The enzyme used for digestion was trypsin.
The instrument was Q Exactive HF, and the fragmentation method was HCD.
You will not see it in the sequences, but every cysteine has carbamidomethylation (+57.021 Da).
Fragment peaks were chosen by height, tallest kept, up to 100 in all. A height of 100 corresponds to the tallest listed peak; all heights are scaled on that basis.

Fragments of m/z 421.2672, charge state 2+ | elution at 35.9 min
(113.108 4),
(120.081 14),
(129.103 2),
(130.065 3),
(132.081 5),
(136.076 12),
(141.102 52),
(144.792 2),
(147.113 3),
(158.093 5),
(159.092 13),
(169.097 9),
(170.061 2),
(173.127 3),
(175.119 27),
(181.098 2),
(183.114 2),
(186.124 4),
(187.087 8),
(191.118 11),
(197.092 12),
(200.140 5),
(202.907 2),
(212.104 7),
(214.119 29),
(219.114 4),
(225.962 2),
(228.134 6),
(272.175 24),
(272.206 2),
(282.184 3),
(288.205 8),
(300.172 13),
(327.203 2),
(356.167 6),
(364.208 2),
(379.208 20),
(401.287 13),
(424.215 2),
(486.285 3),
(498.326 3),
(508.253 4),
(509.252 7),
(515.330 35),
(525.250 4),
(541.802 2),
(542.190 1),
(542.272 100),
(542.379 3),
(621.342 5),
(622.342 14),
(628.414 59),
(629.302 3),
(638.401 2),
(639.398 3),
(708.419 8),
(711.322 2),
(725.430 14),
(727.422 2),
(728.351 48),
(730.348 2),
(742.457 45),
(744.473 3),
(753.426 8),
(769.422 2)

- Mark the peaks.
  m/z 158.09: y1-NH3
m/z 175.12: y1
m/z 186.12: a2
m/z 197.09: b2-NH3
m/z 214.12: b2
m/z 288.21: y2
m/z 327.20: b3
m/z 401.29: y3
m/z 424.22: b4-NH3
m/z 515.33: y4
m/z 628.41: y5
m/z 725.43: y6-NH3
m/z 742.46: y6

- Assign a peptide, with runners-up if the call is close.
  VNLNILR
P(correct): 99%
Next best: none close

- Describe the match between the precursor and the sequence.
  Calculated m/z: 421.2663; error: +2.0 ppm.

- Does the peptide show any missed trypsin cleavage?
  Zero.

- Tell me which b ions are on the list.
  b2 and b3.

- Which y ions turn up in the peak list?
  y1, y2, y3, y4, y5 and y6.